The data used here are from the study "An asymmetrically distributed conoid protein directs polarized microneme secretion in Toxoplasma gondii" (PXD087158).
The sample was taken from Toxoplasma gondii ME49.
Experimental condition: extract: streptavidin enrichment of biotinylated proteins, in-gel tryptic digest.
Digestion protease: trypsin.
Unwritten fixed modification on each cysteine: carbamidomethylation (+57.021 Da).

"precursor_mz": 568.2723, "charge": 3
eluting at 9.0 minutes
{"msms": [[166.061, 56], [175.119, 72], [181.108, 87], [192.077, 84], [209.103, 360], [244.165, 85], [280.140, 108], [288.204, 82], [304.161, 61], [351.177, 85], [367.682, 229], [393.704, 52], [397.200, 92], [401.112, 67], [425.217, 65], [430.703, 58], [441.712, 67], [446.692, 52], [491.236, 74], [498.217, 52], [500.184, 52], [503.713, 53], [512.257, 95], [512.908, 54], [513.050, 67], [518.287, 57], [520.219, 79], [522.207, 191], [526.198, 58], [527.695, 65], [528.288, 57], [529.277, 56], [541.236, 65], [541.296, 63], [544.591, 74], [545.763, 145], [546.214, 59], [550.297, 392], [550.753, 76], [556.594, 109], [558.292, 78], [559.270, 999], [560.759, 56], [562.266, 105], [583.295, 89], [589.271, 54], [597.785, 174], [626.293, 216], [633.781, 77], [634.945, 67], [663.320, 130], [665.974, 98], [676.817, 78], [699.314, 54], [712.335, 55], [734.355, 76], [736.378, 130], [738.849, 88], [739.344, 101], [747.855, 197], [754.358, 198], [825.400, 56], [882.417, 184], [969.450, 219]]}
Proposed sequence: AHAATGPGASGAGNAHAER - almost certain, 99%
Mods: none
Elemental formula: C68H107N27O25
Calculated monoisotopic mass: 1701.7931 Da
Explained intensity: 47%
Organism: Toxoplasma gondii
Neutral mass: 1701.795 Da
Residues whose order the peaks leave open: P7-G8, G13-N14, H16-A17
Fragment matches: y1 = 175.119, a2 = 181.108, b2 = 209.103, b3 = 280.140, y2 = 304.161, b4 = 351.177, b9 2+ = 367.682, b11-H2O 2+ = 430.703, y9 2+ = 441.712, b6-H2O = 491.236, y4 = 512.257, y18 3+ = 544.591, b14 2+ = 560.759, precursor-H2O 3+ = 562.266, y5 = 583.295, y13-NH3 2+ = 589.271, y13 2+ = 597.785, y14 2+ = 626.293, b8 = 663.320, y15 2+ = 676.817, y16 2+ = 712.335, b9 = 734.355, y17-H2O 2+ = 738.849, y17-NH3 2+ = 739.344, y17 2+ = 747.855, y7 = 754.358, y8 = 825.400, y9 = 882.417, y10 = 969.450